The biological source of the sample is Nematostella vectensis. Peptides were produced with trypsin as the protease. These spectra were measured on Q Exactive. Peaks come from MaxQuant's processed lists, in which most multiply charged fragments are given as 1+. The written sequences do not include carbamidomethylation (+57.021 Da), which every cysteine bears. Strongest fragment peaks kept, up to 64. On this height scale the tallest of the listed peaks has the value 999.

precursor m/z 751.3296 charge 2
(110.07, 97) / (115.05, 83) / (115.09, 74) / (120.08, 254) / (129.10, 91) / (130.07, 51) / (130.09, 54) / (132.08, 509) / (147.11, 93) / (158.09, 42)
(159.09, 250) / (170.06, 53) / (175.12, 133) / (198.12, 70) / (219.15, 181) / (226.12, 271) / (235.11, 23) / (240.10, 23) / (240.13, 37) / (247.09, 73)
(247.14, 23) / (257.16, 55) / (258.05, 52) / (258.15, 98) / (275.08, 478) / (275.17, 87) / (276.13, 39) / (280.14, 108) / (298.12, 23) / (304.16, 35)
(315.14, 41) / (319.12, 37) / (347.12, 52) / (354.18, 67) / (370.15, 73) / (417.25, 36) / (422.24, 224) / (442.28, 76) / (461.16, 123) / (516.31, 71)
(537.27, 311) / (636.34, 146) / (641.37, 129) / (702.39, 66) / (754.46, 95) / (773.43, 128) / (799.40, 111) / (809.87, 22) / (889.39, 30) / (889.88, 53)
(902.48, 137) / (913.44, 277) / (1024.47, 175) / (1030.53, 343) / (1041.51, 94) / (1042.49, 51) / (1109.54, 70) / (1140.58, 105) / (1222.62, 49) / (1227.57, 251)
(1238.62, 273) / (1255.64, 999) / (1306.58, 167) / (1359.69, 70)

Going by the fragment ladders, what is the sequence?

Precursor m/z = 751.3296, charge = 2+, neutral mass = 1500.645 Da.

y series, reading in from the C-terminus, initial value water plus a proton (19.018):
y1 147.11: +128.09 = K
y2 275.17: +128.06 = Q
y3 422.24: +147.07 = F
y4 537.27: +115.03 = D
y5 636.34: +99.07 = V
y6 799.40: +163.06 = Y
y7 913.44: +114.04 = N
y8 1041.51: +128.07 = Q
y9 1227.57: +186.06 = W
From the final y ion to the full peptide (MH+): 274.08 = a gap that may be C(+57.02) + N (this step gives no order)

From a start of one proton (1.007), the b ions read from the N-terminal end:
b2 275.08: +274.07 = a gap that may be C(+57.02) + N (this step gives no order)
b3 461.16: +186.08 = W

The steps fix [274.07 Da]WQNYVDFQK, where a mass stands for residues that they leave open.

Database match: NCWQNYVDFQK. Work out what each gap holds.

NC[+57.0215] weighs 274.074, for the gap of 274.07.
Total: 1500.646 Da calculated, 1500.645 Da from the precursor.

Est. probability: 99%
Peak labels:
m/z 120.08: immonium F
m/z 129.10: y1-18
m/z 130.09: y1-17
m/z 147.11: y1
m/z 159.09: immonium W
m/z 247.09: a2
m/z 257.16: y2-18
m/z 258.05: b2-17
m/z 258.15: y2-17
m/z 275.08: b2
m/z 275.17: y2
m/z 422.24: y3
m/z 461.16: b3
m/z 537.27: y4
m/z 636.34: y5
m/z 799.40: y6
m/z 913.44: y7
m/z 1024.47: y8-17
m/z 1041.51: y8
m/z 1227.57: y9